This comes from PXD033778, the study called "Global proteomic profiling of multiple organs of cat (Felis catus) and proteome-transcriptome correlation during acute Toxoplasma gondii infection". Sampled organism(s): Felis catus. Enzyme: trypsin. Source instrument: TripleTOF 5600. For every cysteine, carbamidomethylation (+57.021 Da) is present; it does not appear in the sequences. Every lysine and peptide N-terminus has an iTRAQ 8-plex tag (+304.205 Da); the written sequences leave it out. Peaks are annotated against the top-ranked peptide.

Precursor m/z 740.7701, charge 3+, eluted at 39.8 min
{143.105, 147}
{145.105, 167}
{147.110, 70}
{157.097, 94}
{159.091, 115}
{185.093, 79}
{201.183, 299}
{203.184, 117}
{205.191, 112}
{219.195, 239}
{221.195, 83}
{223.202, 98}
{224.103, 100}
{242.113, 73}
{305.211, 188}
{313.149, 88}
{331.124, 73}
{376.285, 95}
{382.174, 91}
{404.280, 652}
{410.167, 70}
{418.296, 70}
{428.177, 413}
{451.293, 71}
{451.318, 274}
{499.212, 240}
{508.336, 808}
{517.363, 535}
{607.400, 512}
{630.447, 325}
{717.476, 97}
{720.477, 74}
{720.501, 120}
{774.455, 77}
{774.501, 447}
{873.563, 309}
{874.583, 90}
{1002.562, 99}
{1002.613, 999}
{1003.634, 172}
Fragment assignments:
b7 1002.613
y2 508.336
b1 404.280
b2 517.363
y3 607.400
b5 774.501
int(PSGAD) 428.177
b3 630.447
b6 873.563
y1 451.318
int(PSGADA) 499.212
tag ion 305.211
y4 720.501
int(PSG-H2O) 224.103
b4 717.476
a1 376.285
int(GV) 157.097
int(PSGA) 313.149
int(PS) 185.093
int(SGAD) 331.124
int(PSG) 242.113
Possible sequences:
  VLLSGVEPSGADALVGK - confident, 99%
PTMs: only the fixed ones
Mass error: -4.6 ppm
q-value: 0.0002
Protein's organism: Felis catus
Measured neutral mass: 2219.288 Da
Stretches of unproven order: P8-A13